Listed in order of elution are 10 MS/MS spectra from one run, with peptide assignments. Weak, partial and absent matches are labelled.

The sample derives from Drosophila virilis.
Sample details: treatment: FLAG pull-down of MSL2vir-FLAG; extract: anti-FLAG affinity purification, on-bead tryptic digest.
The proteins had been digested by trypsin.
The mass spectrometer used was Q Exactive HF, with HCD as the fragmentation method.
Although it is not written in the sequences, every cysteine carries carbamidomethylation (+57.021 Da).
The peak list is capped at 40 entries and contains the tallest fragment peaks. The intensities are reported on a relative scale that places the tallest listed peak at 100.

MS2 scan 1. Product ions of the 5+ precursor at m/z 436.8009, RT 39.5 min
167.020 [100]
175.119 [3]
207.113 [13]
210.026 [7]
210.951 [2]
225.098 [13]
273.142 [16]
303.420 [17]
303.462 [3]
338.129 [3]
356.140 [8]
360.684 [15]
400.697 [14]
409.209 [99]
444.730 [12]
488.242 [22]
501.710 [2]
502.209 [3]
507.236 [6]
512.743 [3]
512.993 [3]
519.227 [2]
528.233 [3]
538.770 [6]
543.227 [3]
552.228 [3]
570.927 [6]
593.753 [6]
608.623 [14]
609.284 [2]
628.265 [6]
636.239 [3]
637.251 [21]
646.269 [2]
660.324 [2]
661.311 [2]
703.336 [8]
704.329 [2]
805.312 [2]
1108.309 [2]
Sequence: MSHICRCGTTSAPGRATCR picked at isotope +1
Chance of being right: 0.99
Could also be: none close
Formula: C83H143N33O28S4
Theoretical neutral mass: 2177.9663 Da
Intensity explained: 58%
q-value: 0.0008
Annotation:
167.020 [100] <?>
175.119 [3] <y1+>
207.113 [13] <?>
210.026 [7] <?>
210.951 [2] <?>
225.098 [13] <internal-SH>
273.142 [16] <y7+++>
303.420 [17] <?>
303.462 [3] <?>
338.129 [3] <b3-H2O+>
356.140 [8] <b3+>
360.684 [15] <y6++>
400.697 [14] <y7-NH3++>
409.209 [99] <y7++>
444.730 [12] <y8++>
488.242 [22] <y9++>
501.710 [2] <b8++>
502.209 [3] <b8++ M+1>
507.236 [6] <y4+>
512.743 [3] <?>
512.993 [3] <?>
519.227 [2] <?>
528.233 [3] <?>
538.770 [6] <y10++>
543.227 [3] <b9-H2O++>
552.228 [3] <b9++>
570.927 [6] <y15+++>
593.753 [6] <b10-H2O++>
608.623 [14] <y16+++>
609.284 [2] <y12-NH3++>
628.265 [6] <?>
636.239 [3] <?>
637.251 [21] <?>
646.269 [2] <b11++>
660.324 [2] <?>
661.311 [2] <?>
703.336 [8] <y6-NH3+>
704.329 [2] <?>
805.312 [2] <?>
1108.309 [2] <?>

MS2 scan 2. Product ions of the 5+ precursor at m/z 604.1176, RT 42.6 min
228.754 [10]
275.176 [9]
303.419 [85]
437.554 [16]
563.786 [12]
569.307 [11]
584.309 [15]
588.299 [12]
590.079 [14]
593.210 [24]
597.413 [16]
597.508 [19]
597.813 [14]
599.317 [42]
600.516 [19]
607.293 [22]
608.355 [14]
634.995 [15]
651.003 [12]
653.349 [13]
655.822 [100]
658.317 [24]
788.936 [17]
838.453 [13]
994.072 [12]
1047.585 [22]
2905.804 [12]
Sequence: SVSQKPVEKPKPAAEQPSSNSETTGFKR picked at isotope +2
Chance of being right: 0.60
Could also be: something unlisted, 0.40
Annotation:
228.754 [10] <?>
275.176 [9] <?>
303.419 [85] <?>
437.554 [16] <y12+++>
563.786 [12] <y10++>
569.307 [11] <?>
584.309 [15] <?>
588.299 [12] <?>
590.079 [14] <?>
593.210 [24] <?>
597.413 [16] <?>
597.508 [19] <?>
597.813 [14] <?>
599.317 [42] <?>
600.516 [19] <?>
607.293 [22] <y11++>
608.355 [14] <y5+>
634.995 [15] <?>
651.003 [12] <?>
653.349 [13] <?>
655.822 [100] <y12++>
658.317 [24] <?>
788.936 [17] <b15++>
838.453 [13] <y7+>
994.072 [12] <?>
1047.585 [22] <?>
2905.804 [12] <?>

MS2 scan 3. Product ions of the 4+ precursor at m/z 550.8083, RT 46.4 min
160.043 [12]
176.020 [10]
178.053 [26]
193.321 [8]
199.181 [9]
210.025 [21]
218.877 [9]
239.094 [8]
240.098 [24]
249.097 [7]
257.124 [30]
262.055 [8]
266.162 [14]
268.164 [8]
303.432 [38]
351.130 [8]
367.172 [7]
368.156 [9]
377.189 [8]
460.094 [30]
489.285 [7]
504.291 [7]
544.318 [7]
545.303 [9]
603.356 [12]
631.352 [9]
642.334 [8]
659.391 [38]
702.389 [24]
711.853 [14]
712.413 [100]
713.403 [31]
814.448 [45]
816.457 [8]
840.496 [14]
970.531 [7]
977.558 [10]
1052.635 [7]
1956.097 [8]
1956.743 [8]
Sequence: QQQQQQILVQHKPALQQR picked at isotope +1
Chance of being right: 0.85
Could also be: something unlisted, 0.15
Formula: C94H159N33O28
Theoretical neutral mass: 2198.2032 Da
Intensity explained: 37%
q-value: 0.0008
From protein: HDAg domain-containing protein (Dvir\GJ14299, B4MBH4)
Organism: Drosophila virilis
Annotation:
160.043 [12] <?>
176.020 [10] <?>
178.053 [26] <?>
193.321 [8] <?>
199.181 [9] <?>
210.025 [21] <?>
218.877 [9] <?>
239.094 [8] <?>
240.098 [24] <b2-NH3+>
249.097 [7] <?>
257.124 [30] <b2+>
262.055 [8] <?>
266.162 [14] <?>
268.164 [8] <?>
303.432 [38] <?>
351.130 [8] <?>
367.172 [7] <b3-H2O+>
368.156 [9] <b3-NH3+>
377.189 [8] <?>
460.094 [30] <?>
489.285 [7] <y8++>
504.291 [7] <?>
544.318 [7] <y4+>
545.303 [9] <?>
603.356 [12] <?>
631.352 [9] <?>
642.334 [8] <?>
659.391 [38] <y11++>
702.389 [24] <?>
711.853 [14] <?>
712.413 [100] <y6+>
713.403 [31] <?>
814.448 [45] <?>
816.457 [8] <?>
840.496 [14] <y7+>
970.531 [7] <?>
977.558 [10] <y8+>
1052.635 [7] <?>
1956.097 [8] <?>
1956.743 [8] <?>

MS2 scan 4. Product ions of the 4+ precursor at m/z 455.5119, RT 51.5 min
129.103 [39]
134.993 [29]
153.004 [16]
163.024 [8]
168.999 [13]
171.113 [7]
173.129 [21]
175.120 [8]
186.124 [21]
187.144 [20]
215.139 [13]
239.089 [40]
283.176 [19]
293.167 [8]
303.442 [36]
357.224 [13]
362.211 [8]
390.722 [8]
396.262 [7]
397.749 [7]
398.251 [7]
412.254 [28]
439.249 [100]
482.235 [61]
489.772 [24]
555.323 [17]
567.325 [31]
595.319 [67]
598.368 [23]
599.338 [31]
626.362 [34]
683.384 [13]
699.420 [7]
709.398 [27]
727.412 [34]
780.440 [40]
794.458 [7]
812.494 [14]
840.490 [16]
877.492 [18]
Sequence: SIRPTATLTPGKLGSYR picked at isotope +1
Chance of being right: 0.99
Could also be: none close
Formula: C80H136N24O24
Theoretical neutral mass: 1817.0159 Da
Intensity explained: 68%
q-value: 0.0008
From protein: Uncharacterized protein, isoform A (Dvir\GJ14541, B4MC03)
Organism: Drosophila virilis
Annotation:
129.103 [39] <?>
134.993 [29] <?>
153.004 [16] <?>
163.024 [8] <?>
168.999 [13] <?>
171.113 [7] <internal-LG>
173.129 [21] <a2+>
175.120 [8] <y1+>
186.124 [21] <internal-GK>
187.144 [20] <internal-TL-CO>
215.139 [13] <internal-TL>
239.089 [40] <?>
283.176 [19] <internal-PGK>
293.167 [8] <y8+++>
303.442 [36] <?>
357.224 [13] <b3+>
362.211 [8] <y6++>
390.722 [8] <y7++>
396.262 [7] <internal-PGKL>
397.749 [7] <?>
398.251 [7] <?>
412.254 [28] <?>
439.249 [100] <y8++>
482.235 [61] <y4+>
489.772 [24] <y9++>
555.323 [17] <b5+>
567.325 [31] <?>
595.319 [67] <y5+>
598.368 [23] <a6+>
599.338 [31] <?>
626.362 [34] <b6+>
683.384 [13] <?>
699.420 [7] <a7+>
709.398 [27] <b7-H2O+>
727.412 [34] <b7+>
780.440 [40] <y7+>
794.458 [7] <?>
812.494 [14] <a8+>
840.490 [16] <b8+>
877.492 [18] <y8+>

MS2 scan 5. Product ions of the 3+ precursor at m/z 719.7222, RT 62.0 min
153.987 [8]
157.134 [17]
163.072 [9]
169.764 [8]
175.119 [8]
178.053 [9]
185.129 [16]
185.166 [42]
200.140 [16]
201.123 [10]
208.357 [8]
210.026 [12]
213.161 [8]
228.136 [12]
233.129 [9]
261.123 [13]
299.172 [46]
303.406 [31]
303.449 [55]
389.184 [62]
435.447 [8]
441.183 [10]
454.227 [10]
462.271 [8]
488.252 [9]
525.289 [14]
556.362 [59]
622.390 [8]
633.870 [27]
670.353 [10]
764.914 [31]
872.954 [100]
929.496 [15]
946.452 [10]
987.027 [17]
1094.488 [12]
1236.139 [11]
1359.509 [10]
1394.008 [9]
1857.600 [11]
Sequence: ALNISEFDSGLPAIGDPKRR picked at isotope +1
Chance of being right: 0.90
Could also be: none close
Formula: C94H154N28O30
Theoretical neutral mass: 2155.1386 Da
Intensity explained: 47%
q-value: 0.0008
From protein: ATP-dependent RNA helicase (Dvir\GJ19298, B4M1G4)
Organism: Drosophila virilis
Annotation:
153.987 [8] <?>
157.134 [17] <a2+>
163.072 [9] <?>
169.764 [8] <?>
175.119 [8] <y1+>
178.053 [9] <?>
185.129 [16] <b2+>
185.166 [42] <?>
200.140 [16] <internal-LN-CO>
201.123 [10] <internal-IS>
208.357 [8] <?>
210.026 [12] <?>
213.161 [8] <?>
228.136 [12] <internal-LN>
233.129 [9] <?>
261.123 [13] <?>
299.172 [46] <b3+>
303.406 [31] <?>
303.449 [55] <?>
389.184 [62] <?>
435.447 [8] <?>
441.183 [10] <?>
454.227 [10] <internal-PAIGD>
462.271 [8] <?>
488.252 [9] <?>
525.289 [14] <?>
556.362 [59] <y4+>
622.390 [8] <?>
633.870 [27] <y12++>
670.353 [10] <?>
764.914 [31] <y14++>
872.954 [100] <y16++>
929.496 [15] <y17++>
946.452 [10] <?>
987.027 [17] <?>
1094.488 [12] <?>
1236.139 [11] <?>
1359.509 [10] <?>
1394.008 [9] <?>
1857.600 [11] <?>

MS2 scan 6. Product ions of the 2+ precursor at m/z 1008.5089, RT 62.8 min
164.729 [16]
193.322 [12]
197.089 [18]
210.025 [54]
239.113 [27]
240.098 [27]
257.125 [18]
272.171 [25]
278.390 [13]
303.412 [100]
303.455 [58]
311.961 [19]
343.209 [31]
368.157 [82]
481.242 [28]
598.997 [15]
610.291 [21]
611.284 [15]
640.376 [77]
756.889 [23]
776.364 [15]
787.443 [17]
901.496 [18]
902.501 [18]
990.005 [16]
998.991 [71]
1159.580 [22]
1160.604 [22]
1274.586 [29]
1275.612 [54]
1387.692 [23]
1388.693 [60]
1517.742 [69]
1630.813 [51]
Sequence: QQQLELDEENFPSLAPR picked at isotope +2
Chance of being right: 0.90
Could also be: none close
Formula: C87H136N24O31
Theoretical neutral mass: 2012.9803 Da
Intensity explained: 51%
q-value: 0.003
From protein: Bystin (Dvir\GJ15606, B4MAT2)
Organism: Drosophila virilis
Annotation:
164.729 [16] <?>
193.322 [12] <?>
197.089 [18] <?>
210.025 [54] <?>
239.113 [27] <b2-H2O+>
240.098 [27] <b2-NH3+>
257.125 [18] <b2+>
272.171 [25] <y2+>
278.390 [13] <?>
303.412 [100] <?>
303.455 [58] <?>
311.961 [19] <?>
343.209 [31] <y3+>
368.157 [82] <b3-NH3+>
481.242 [28] <b4-NH3+>
598.997 [15] <?>
610.291 [21] <b5-NH3+>
611.284 [15] <?>
640.376 [77] <y6+>
756.889 [23] <?>
776.364 [15] <?>
787.443 [17] <y7+>
901.496 [18] <y8+>
902.501 [18] <y8+ M+1>
990.005 [16] <?>
998.991 [71] <precursor-NH3++>
1159.580 [22] <y10+>
1160.604 [22] <?>
1274.586 [29] <y11+>
1275.612 [54] <?>
1387.692 [23] <y12+>
1388.693 [60] <y12+ M+1>
1517.742 [69] <?>
1630.813 [51] <?>

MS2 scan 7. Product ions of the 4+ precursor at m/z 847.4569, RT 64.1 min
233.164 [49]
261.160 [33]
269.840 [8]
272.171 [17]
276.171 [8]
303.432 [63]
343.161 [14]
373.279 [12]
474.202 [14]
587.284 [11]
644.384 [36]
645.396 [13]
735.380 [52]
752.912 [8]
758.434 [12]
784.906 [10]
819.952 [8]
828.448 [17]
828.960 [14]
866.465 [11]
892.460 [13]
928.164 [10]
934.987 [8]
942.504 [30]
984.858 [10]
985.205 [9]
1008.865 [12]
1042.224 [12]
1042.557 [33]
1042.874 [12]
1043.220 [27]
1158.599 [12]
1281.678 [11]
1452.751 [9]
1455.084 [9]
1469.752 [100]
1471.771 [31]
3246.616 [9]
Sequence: LFTAQNIMRPQIQFKVPVDNSAQNPFKPR picked at isotope +2
Chance of being right: 0.80
Could also be: LFTAQN(deam)IMRPQIQFKVPVDNSAQNPFKPR picked at isotope +1, 0.05; something unlisted, 0.15
The 1 Da shift has two readings: isotope or deamidation.
From protein: Exosome complex component 10 homolog (Dvir\GJ23053, B4M173)
Organism: Drosophila virilis
Annotation (top candidate):
233.164 [49] <a2+>
261.160 [33] <b2+>
269.840 [8] <?>
272.171 [17] <y2+>
276.171 [8] <internal-FK>
303.432 [63] <?>
343.161 [14] <?>
373.279 [12] <?>
474.202 [14] <?>
587.284 [11] <?>
644.384 [36] <y5+>
645.396 [13] <?>
735.380 [52] <y13++>
752.912 [8] <?>
758.434 [12] <y6+>
784.906 [10] <y14++>
819.952 [8] <?>
828.448 [17] <?>
828.960 [14] <?>
866.465 [11] <y22+++>
892.460 [13] <?>
928.164 [10] <?>
934.987 [8] <?>
942.504 [30] <?>
984.858 [10] <y25+++>
985.205 [9] <?>
1008.865 [12] <?>
1042.224 [12] <y27+++>
1042.557 [33] <y27+++ M+1>
1042.874 [12] <?>
1043.220 [27] <?>
1158.599 [12] <y10+>
1281.678 [11] <?>
1452.751 [9] <?>
1455.084 [9] <?>
1469.752 [100] <y13+>
1471.771 [31] <?>
3246.616 [9] <?>

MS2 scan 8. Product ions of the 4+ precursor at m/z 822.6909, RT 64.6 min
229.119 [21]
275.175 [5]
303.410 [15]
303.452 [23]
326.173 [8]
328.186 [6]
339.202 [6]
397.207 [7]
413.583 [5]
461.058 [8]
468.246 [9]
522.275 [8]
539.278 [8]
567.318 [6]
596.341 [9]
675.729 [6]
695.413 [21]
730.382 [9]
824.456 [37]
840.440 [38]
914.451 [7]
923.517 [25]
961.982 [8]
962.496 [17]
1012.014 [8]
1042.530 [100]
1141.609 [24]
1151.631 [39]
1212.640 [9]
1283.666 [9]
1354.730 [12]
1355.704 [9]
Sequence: KVEPAAVEVIDLVNEPEVAAAVPNTPNSERK picked at isotope +2
Chance of being right: 0.90
Could also be: none close
Formula: C143H237N39O49
Theoretical neutral mass: 3284.7252 Da
Intensity explained: 77%
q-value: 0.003
From protein: Uncharacterized protein, isoform A (Dvir\GJ14541, B4MC03)
Organism: Drosophila virilis
Annotation:
229.119 [21] <internal-VE>
275.175 [5] <?>
303.410 [15] <?>
303.452 [23] <?>
326.173 [8] <internal-VEP>
328.186 [6] <internal-VEV>
339.202 [6] <b3-H2O+>
397.207 [7] <internal-VEPA>
413.583 [5] <?>
461.058 [8] <?>
468.246 [9] <internal-PAAVE>
522.275 [8] <?>
539.278 [8] <?>
567.318 [6] <b11-H2O++>
596.341 [9] <b6+>
675.729 [6] <?>
695.413 [21] <b7+>
730.382 [9] <y6+>
824.456 [37] <b8+>
840.440 [38] <y16++>
914.451 [7] <?>
923.517 [25] <b9+>
961.982 [8] <y18++>
962.496 [17] <?>
1012.014 [8] <?>
1042.530 [100] <y9+>
1141.609 [24] <y10+>
1151.631 [39] <b11+>
1212.640 [9] <y11+>
1283.666 [9] <y12+>
1354.730 [12] <y13+>
1355.704 [9] <?>

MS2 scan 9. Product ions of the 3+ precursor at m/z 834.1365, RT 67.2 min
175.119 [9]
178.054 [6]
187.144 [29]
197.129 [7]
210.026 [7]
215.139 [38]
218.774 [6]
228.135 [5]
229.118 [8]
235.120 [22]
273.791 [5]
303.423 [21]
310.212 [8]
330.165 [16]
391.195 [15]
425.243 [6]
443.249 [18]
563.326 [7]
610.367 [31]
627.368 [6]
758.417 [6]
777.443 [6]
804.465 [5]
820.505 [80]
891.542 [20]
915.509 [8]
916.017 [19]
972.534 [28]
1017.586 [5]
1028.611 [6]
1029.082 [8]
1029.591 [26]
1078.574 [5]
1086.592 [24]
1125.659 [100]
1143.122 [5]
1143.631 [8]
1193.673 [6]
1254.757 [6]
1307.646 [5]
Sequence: LTIDLNYLNWKPHAPLPPLQR picked at isotope +1
Chance of being right: 0.99
Could also be: none close
Formula: C118H183N31O29
Theoretical neutral mass: 2498.3798 Da
Intensity explained: 88%
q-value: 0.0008
From protein: Histone acetyltransferase (Dvir\GJ16786, B4M8C2)
Organism: Drosophila virilis
Annotation:
175.119 [9] <y1+>
178.054 [6] <?>
187.144 [29] <a2+>
197.129 [7] <b2-H2O+>
210.026 [7] <?>
215.139 [38] <b2+>
218.774 [6] <?>
228.135 [5] <internal-LN>
229.118 [8] <internal-ID>
235.120 [22] <internal-PH>
273.791 [5] <?>
303.423 [21] <?>
310.212 [8] <b3-H2O+>
330.165 [16] <internal-TID>
391.195 [15] <internal-LNY>
425.243 [6] <b4-H2O+>
443.249 [18] <b4+>
563.326 [7] <y10++>
610.367 [31] <y5+>
627.368 [6] <y11++>
758.417 [6] <?>
777.443 [6] <y13++>
804.465 [5] <?>
820.505 [80] <y7+>
891.542 [20] <y8+>
915.509 [8] <y15++>
916.017 [19] <y15++ M+1>
972.534 [28] <y16++>
1017.586 [5] <?>
1028.611 [6] <y9+>
1029.082 [8] <y17++>
1029.591 [26] <y17++ M+1>
1078.574 [5] <?>
1086.592 [24] <y18++>
1125.659 [100] <y10+>
1143.122 [5] <y19++>
1143.631 [8] <y19++ M+1>
1193.673 [6] <y20++>
1254.757 [6] <?>
1307.646 [5] <?>

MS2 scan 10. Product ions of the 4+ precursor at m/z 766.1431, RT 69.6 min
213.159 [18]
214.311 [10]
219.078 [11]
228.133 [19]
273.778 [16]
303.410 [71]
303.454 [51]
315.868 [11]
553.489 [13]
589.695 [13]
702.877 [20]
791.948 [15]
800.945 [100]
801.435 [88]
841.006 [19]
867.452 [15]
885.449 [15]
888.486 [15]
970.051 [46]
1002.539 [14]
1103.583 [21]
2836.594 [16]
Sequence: LVLNMAENLDQSMPVTSITNEVFKHTK picked at isotope +2
Chance of being right: 0.55
Could also be: LVLNMAENLDQ(deam)SMPVTSITNEVFKHTK picked at isotope +1, 0.20; LVLN(deam)MAENLDQSMPVTSITNEVFKHTK picked at isotope +1, 0.05; LVLNMAEN(deam)LDQSMPVTSITNEVFKHTK picked at isotope +1, 0.05
The 1 Da shift has two readings: isotope or deamidation.
From protein: Cytokine-like nuclear factor N-PAC (Dvir\GJ17926, A0A0Q9W7W0)
Organism: Drosophila virilis
Annotation (top candidate):
213.159 [18] <b2+>
214.311 [10] <?>
219.078 [11] <?>
228.133 [19] <?>
273.778 [16] <?>
303.410 [71] <?>
303.454 [51] <?>
315.868 [11] <?>
553.489 [13] <?>
589.695 [13] <?>
702.877 [20] <y12++>
791.948 [15] <?>
800.945 [100] <y14++>
801.435 [88] <?>
841.006 [19] <?>
867.452 [15] <b8-H2O+>
885.449 [15] <b8+>
888.486 [15] <y7+>
970.051 [46] <?>
1002.539 [14] <y8+>
1103.583 [21] <y9+>
2836.594 [16] <?>